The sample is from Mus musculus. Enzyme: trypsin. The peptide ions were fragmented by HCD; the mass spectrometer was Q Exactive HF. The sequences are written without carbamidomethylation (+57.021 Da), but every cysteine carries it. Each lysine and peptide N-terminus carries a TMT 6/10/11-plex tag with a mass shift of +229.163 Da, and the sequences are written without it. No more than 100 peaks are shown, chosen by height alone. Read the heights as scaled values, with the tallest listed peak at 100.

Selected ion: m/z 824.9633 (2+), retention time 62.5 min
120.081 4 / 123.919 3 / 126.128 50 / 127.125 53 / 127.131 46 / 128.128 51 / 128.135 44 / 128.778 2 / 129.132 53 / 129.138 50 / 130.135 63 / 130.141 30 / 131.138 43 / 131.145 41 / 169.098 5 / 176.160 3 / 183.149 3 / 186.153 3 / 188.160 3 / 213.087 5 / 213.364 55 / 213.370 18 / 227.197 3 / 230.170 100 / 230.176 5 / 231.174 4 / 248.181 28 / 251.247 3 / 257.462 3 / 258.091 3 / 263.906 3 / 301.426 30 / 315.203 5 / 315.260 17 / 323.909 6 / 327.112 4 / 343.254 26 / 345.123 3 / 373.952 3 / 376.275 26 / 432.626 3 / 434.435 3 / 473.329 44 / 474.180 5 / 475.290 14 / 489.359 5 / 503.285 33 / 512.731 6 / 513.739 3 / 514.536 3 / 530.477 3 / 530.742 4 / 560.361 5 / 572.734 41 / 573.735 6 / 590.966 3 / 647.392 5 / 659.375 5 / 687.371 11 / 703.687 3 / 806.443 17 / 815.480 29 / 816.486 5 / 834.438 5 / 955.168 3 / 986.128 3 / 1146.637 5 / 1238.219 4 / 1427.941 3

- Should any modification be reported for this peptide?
  The answer is no.

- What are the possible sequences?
  LCPSFPASSPK
Match probability: 0.99

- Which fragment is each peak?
  m/z 120.081: immonium F
m/z 126.128: reporter ion
m/z 127.125: reporter ion
m/z 127.131: reporter ion
m/z 128.128: reporter ion
m/z 128.135: reporter ion
m/z 129.132: reporter ion
m/z 129.138: reporter ion
m/z 130.135: reporter ion
m/z 130.141: reporter ion
m/z 131.138: reporter ion
m/z 131.145: reporter ion
m/z 230.170: intact tag
m/z 231.174: intact tag isotope
m/z 315.260: a1+
m/z 327.112: internal CPS-H2O
m/z 343.254: b1+
m/z 345.123: internal CPS
m/z 376.275: y1+
m/z 473.329: y2+
m/z 475.290: a2+
m/z 503.285: b2+
m/z 560.361: y3+
m/z 647.392: y4+
m/z 659.375: a4+
m/z 687.371: b4+
m/z 806.443: a5+
m/z 815.480: y6+
m/z 816.486: y6+ isotope
m/z 834.438: b5+
m/z 1146.637: y9+

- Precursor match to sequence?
  Taking 824.9603 as the calculated m/z, the error equals +3.7 ppm.

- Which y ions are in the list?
  y1, y2, y3, y4, y6 and y9.

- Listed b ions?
  b1, b2, b4 and b5.

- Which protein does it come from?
  Insulin receptor substrate 2 (Irs2, P81122), residues 608 to 618.